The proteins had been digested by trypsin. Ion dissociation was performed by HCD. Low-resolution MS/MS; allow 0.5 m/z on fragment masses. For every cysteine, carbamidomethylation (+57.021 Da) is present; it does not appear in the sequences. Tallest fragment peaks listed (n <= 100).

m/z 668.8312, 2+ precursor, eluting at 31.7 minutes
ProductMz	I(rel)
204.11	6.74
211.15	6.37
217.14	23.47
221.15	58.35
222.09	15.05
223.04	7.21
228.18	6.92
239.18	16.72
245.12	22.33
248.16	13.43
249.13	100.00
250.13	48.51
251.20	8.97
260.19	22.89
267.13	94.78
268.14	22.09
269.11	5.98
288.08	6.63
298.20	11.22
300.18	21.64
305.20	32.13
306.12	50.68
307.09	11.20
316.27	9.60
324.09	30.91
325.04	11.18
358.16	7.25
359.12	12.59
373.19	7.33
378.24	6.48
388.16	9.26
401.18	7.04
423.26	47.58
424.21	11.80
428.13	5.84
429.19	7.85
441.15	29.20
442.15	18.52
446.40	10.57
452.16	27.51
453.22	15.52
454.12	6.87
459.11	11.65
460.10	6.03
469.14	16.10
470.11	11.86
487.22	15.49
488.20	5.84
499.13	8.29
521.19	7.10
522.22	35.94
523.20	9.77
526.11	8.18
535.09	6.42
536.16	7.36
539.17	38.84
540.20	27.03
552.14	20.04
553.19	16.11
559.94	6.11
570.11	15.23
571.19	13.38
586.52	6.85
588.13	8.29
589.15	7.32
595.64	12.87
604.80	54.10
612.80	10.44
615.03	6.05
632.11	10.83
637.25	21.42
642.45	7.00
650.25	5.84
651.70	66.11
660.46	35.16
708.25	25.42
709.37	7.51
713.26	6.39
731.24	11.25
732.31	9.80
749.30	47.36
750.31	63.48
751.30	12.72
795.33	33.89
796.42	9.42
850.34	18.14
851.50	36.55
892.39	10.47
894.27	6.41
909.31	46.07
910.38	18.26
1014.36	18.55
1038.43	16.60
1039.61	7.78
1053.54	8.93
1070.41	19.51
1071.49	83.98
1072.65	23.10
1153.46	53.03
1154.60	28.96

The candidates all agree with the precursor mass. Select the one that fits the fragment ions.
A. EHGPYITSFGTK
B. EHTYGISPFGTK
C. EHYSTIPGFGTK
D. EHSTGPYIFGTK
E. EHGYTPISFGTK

EHGYTPISFGTK, labeled E.

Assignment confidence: confident
Annotation: 239.18 is a2, 248.16 is y2, 249.13 is b2-H2O, 267.13 is b2, 288.08 is y3-NH3, 305.20 is y3, 306.12 is b3-H2O, 324.09 is b3, 452.16 is y4, 459.11 is a4, 469.14 is b4-H2O, 487.22 is b4, 488.20 is b4 13C, 521.19 is y5-H2O, 539.17 is y5, 570.11 is b5-H2O, 588.13 is b5, 749.30 is y7, 850.34 is y8, 1014.36 is b9-H2O, 1070.41 is y10, 1071.49 is b10-H2O, 1072.65 is b10-H2O 13C